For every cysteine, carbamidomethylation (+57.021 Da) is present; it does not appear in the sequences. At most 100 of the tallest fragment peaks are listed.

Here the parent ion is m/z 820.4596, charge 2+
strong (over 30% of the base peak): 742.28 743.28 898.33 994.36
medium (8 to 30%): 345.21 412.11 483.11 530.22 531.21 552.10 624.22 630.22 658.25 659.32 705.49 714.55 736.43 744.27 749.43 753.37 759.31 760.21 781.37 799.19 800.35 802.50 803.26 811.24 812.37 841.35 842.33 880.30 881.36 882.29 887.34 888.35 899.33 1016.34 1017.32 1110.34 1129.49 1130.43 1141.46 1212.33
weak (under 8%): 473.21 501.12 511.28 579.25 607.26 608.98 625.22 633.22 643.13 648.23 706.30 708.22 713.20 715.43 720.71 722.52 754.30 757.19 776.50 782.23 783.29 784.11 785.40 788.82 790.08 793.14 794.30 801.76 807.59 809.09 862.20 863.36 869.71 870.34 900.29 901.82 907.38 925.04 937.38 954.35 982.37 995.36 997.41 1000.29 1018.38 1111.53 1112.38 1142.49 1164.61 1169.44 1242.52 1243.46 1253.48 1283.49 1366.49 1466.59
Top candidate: LVGQLLEQTQGQVAR (confident, 99%)
Mods: none
Elemental formula: C70H122N22O23
Error: -0.4 ppm
Intensity explained: 36%
Cleavages seen: 10 of 14
Observed mass: 1638.905 Da
Interpreted peaks: y3 at 345.21 | y4 at 473.21 | b5 at 511.28 | y5 at 530.22 | y5 M+1 at 531.21 | b6-NH3 at 607.26 | b6 at 624.22 | y6 at 658.25 | y13^2 at 714.55 | y7-NH3 at 742.28 | y7-NH3 M+1 at 743.28 | b7 at 753.37 | y7 at 759.31 | precursor-H2O^2 at 811.24 | y8-NH3 at 870.34 | b8 at 881.36 | b8 M+1 at 882.29 | y8 at 887.34 | y8 M+1 at 888.35 | b9 at 982.37 | y9 at 1016.34 | y9 M+1 at 1017.32 | y10 at 1129.49 | y11 at 1242.52

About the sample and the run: Digestion: trypsin. Fragmentation | CID. MS2 resolution: low (0.5 m/z tolerance).